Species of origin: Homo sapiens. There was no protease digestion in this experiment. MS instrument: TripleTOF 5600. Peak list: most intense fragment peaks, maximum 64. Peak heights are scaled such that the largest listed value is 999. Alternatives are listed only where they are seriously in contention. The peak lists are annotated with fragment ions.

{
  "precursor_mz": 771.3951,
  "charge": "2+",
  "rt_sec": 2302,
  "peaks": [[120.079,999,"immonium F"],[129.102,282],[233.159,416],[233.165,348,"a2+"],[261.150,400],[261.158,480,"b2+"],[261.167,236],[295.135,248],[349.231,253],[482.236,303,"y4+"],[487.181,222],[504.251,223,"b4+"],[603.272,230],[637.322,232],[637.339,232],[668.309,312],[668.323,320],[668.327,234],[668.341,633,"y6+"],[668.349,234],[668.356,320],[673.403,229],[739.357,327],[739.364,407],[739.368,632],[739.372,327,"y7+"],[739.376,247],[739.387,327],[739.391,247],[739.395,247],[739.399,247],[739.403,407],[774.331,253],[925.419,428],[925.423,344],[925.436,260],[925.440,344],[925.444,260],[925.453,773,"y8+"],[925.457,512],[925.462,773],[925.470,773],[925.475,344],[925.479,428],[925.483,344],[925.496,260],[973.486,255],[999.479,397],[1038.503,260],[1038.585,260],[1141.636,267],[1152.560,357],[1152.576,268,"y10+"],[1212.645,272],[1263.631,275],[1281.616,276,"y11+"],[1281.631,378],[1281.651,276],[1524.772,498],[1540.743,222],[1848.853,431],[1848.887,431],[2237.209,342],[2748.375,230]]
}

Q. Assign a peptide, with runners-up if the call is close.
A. LFENLWASVYGSR (99%)

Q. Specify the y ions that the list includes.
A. y4, y6, y7, y8, y10 and y11.

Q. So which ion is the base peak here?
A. The peak at m/z 120.079 is assigned to immonium F, which represents the immonium ion of phenylalanine.